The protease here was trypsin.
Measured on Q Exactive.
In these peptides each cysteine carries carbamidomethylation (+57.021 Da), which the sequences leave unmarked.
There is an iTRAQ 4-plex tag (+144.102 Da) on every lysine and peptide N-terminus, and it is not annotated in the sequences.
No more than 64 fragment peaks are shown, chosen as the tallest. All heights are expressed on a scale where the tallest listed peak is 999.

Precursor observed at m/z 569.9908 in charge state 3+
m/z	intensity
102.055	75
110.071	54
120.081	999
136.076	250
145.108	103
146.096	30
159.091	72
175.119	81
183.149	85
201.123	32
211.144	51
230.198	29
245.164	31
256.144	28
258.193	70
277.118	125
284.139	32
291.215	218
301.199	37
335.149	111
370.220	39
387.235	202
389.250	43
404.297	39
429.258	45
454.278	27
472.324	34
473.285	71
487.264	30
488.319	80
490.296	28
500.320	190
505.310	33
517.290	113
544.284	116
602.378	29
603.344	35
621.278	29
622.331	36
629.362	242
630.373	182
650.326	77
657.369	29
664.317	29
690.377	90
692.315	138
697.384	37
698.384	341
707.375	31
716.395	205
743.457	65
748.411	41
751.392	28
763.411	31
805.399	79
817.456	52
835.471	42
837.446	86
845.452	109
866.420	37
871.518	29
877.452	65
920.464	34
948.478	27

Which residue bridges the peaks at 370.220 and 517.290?
The residue matching the gap of 147.070 is phenylalanine (F), residue mass 147.068.

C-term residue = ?
Arginine [R].

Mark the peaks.
mz,ion
175.119,y1
389.250,y3
488.319,y4
603.344,y5
690.377,y6
837.446,y7
370.220,b2
517.290,b3
630.373,b4
743.457,b5
871.518,b6
948.478,y8-NH3
602.378,a4
120.081,Imm-F
145.108,cleaved tag

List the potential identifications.
PQFLLQFSDVLTR
Confidence: almost certain
Alternatives: none found

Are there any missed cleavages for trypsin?
Missed cleavages: none.

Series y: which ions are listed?
y1, y3, y4, y5, y6 and y7.